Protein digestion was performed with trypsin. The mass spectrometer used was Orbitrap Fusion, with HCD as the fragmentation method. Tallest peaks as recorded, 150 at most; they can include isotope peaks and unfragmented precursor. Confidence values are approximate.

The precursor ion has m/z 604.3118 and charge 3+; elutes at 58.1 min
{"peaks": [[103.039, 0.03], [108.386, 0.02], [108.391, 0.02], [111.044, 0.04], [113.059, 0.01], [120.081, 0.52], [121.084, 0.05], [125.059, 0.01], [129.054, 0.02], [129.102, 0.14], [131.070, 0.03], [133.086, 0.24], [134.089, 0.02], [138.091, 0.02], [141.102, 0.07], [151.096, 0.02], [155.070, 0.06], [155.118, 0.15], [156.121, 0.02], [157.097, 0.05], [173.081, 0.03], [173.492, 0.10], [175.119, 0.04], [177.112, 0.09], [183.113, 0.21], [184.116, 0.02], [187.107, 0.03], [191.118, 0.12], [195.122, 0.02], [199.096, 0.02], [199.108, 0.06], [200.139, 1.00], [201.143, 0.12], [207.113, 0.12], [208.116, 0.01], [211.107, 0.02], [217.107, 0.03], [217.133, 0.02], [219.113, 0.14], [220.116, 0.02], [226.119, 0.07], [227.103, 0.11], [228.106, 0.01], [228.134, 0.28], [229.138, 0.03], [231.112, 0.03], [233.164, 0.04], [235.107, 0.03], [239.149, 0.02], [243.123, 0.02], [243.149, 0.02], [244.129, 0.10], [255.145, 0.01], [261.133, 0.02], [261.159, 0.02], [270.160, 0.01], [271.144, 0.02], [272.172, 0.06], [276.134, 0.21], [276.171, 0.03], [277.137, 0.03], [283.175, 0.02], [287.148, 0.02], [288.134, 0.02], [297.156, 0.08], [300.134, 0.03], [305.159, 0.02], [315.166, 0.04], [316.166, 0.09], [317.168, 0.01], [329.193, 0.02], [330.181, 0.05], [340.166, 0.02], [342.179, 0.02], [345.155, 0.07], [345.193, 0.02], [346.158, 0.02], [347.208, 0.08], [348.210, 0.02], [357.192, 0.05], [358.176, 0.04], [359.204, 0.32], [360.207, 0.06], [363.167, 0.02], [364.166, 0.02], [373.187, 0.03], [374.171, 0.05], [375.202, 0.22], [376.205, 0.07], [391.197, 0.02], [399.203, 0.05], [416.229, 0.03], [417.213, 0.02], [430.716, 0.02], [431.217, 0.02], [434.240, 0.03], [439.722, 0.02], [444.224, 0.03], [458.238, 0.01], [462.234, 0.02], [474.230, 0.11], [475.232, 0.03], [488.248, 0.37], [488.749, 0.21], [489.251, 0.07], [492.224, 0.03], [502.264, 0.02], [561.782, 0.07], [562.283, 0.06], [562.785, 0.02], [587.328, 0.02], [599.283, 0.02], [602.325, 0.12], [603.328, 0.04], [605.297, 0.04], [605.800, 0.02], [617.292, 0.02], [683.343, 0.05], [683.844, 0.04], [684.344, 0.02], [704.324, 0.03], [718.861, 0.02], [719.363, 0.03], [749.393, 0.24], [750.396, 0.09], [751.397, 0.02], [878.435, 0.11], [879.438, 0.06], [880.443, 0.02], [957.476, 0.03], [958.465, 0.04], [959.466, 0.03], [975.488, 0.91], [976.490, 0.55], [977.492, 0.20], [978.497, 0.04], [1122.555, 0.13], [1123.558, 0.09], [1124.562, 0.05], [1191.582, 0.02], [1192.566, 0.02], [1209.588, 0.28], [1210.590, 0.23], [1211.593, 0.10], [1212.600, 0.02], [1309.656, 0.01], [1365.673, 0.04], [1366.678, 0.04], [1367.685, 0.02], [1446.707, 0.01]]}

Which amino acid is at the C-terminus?
It is arginine (R).

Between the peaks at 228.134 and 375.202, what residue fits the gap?
The gap equals 147.068 and corresponds to phenylalanine (F), which has a residue mass of 147.068.

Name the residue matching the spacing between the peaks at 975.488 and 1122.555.
Between the peaks lies a gap of 147.067, matching phenylalanine (F), for which the residue mass is 147.068.

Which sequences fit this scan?
#1 NLFAGVSFPEFKDSPR (99%)

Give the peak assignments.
[(120.08, "Imm-F"), (121.08, "Imm-F iso1"), (129.10, "int(GV-CO)"), (157.10, "int(GV)"), (175.12, "y1"), (187.11, "int(VS)"), (191.12, "int(FA-CO)"), (199.11, "int(PE-CO)"), (200.14, "a2"), (201.14, "a2 iso1"), (207.11, "int(SF-CO)"), (208.12, "int(SF-CO) iso1"), (211.11, "b2-NH3"), (219.11, "int(FA)"), (220.12, "int(FA) iso1"), (227.10, "int(PE)"), (228.11, "int(PE) iso1"), (228.13, "b2"), (229.14, "b2 iso1"), (233.16, "int(LF-CO)"), (235.11, "int(SF)"), (244.13, "int(KD)"), (255.15, "y2-NH3"), (261.16, "int(LF)"), (272.17, "y2"), (276.13, "int(FAG)"), (276.17, "int(FK)"), (277.14, "int(FAG) iso1"), (315.17, "int(AGVS)"), (342.18, "y3-NH3"), (347.21, "a3"), (348.21, "a3 iso1"), (357.19, "b3-H2O"), (358.18, "b3-NH3"), (359.20, "y3"), (360.21, "y3 iso1"), (374.17, "int(FPE)"), (375.20, "b3"), (376.21, "b3 iso1"), (391.20, "int(FKD)"), (430.72, "y7-H2O²⁺"), (431.22, "y7-H2O²⁺ iso1"), (439.72, "y7²⁺"), (474.23, "y4"), (475.23, "y4 iso1"), (488.25, "y8²⁺"), (488.75, "y8²⁺ iso1"), (489.25, "y8²⁺ iso2"), (502.26, "int(PEFK)"), (561.78, "y9²⁺"), (562.28, "y9²⁺ iso1"), (562.79, "y9²⁺ iso2"), (602.33, "b6"), (603.33, "b6 iso1"), (617.29, "int(PEFKD)"), (683.34, "y12²⁺"), (683.84, "y12²⁺ iso1"), (684.34, "y12²⁺ iso2"), (704.32, "int(PEFKDS)"), (718.86, "y13²⁺"), (719.36, "y13²⁺ iso1"), (749.39, "y6"), (750.40, "y6 iso1"), (751.40, "y6 iso2"), (878.44, "y7"), (879.44, "y7 iso1"), (880.44, "y7 iso2"), (957.48, "y8-H2O"), (958.47, "y8-NH3"), (959.47, "y8-NH3 iso1"), (975.49, "y8"), (976.49, "y8 iso1"), (977.49, "y8 iso2"), (978.50, "y8 iso3"), (1122.56, "y9"), (1123.56, "y9 iso1"), (1124.56, "y9 iso2"), (1191.58, "b11-H2O"), (1192.57, "b11-NH3"), (1209.59, "b11"), (1210.59, "b11 iso1"), (1211.59, "b11 iso2"), (1212.60, "b11 iso3"), (1365.67, "y12"), (1366.68, "y12 iso1"), (1367.69, "y12 iso2")]

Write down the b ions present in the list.
b2, b3, b6 and b11.

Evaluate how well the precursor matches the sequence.
That is an error of +4.7 ppm, since the calculated m/z is 604.3089.